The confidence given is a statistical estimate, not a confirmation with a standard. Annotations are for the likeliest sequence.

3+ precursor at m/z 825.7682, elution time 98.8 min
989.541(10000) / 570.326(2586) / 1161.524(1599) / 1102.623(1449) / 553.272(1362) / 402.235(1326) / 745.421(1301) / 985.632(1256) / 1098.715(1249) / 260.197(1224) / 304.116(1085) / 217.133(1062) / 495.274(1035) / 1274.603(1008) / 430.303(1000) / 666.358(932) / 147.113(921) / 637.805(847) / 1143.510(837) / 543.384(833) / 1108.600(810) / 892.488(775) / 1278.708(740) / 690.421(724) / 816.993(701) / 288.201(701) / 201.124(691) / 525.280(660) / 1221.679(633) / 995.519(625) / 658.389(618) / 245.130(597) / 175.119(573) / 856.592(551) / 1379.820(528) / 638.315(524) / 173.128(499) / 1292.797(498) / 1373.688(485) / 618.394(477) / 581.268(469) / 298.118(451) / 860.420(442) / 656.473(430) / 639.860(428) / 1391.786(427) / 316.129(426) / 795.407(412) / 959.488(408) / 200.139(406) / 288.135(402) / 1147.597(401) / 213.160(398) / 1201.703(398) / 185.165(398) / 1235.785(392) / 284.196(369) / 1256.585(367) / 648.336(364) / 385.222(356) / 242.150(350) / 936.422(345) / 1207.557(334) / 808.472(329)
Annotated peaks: y1 +R (175.119) | y2 +L (288.201) | y6 (658.389) | y7 +S (745.421) | y8 +F (892.488) | y9 +P (989.541) | y9^2 (495.274) | y10 +I (1102.623) | y11 +V (1201.703) | b2 +EW (316.129) | b10 (1161.524) | b10^2 (581.268) | b11 +L (1274.603) | b11^2 (637.805) | b12 +V (1373.688) | b2-18 (298.118) | b10-18 (1143.510) | b11-18 (1256.585) | a2 (288.135) | int. LV-28 (185.165) | int. LV (213.160) | int. PF-28 (217.133) | int. GAL (242.150) | int. PF (245.130) | int. ALV (284.196)
Best candidate: EWVDKYDPGALVIPFSGALELR (firm)
Modified residues: none
Elemental formula: C116H175N27O33
Precursor mass error: -0.7 ppm
Share of listed intensity explained: 49%
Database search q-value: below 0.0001
Protein match: Obg-like ATPase 1 (OLA1, Q2HJ33)
Residues: 249-270
Likely interfering peptide: SALSGHLETVILGLLK (2+), giving y1 (147.113) | y2 (260.197) | y4 (430.303) | y5 (543.384) | b6 (553.272) | y6 (656.473) | b7 (666.358) | y8 (856.592) | y9 (985.632) | b10 (995.519) | y10 (1098.715) | b11 (1108.600) | b12 (1221.679) | b13 (1278.708) | y12 (1292.797) | y13 (1379.820) | b14 (1391.786)

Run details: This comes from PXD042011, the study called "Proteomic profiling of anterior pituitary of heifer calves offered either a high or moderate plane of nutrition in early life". Organism of origin: Bos taurus. Recorded for this sample: material: anterior pituitary; time: 21 weeks of age. The sample was digested using trypsin. Spectra were acquired by HCD fragmentation; the instrument was Q Exactive HF.